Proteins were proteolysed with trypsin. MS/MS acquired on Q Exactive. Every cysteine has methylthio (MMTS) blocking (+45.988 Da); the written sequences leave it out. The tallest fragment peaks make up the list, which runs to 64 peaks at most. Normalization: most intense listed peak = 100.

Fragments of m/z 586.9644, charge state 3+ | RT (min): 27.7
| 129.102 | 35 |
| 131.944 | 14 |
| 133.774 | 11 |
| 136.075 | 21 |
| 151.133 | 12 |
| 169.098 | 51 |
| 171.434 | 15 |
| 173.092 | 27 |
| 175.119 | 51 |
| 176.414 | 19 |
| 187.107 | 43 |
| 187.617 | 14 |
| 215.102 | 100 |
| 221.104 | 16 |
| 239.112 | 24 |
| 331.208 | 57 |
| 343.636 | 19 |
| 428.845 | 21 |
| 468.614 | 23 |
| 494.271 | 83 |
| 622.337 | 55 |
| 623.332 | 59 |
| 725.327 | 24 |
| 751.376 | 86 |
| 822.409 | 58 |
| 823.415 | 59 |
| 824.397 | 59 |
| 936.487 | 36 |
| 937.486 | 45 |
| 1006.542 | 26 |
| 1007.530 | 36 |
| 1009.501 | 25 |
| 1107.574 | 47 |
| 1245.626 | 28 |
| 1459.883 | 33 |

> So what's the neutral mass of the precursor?
Multiplying (m/z − 1.00728) by 3 gives a neutral mass of 1757.871 Da.

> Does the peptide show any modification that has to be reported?
No.

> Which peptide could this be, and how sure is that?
{"VDATQHTALAEQYGVR": "secure, 99%"}

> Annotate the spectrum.
136.075	imm(Y)
173.092	int(AT)
175.119	y1
187.107	a2
215.102	b2
221.104	int(HT-H2O)
239.112	int(HT)
331.208	y3
494.271	y4
622.337	y5
751.376	y6
822.409	y7
823.415	y7 isotope
824.397	b8
937.486	b9
1006.542	y9
1107.574	y10

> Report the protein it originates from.
protein disulfide-isomerase (LOC103513227, A0A3Q0J1D0), residues 83 to 98.

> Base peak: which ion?
The m/z 215.102 peak is b2, meaning the first 2 residues (VD), charge 1+.

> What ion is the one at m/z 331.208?
You are looking at y3 at m/z 331.208, which corresponds to the last 3 residues (GVR), charge 1+.

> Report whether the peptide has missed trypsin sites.
Missed sites: 0.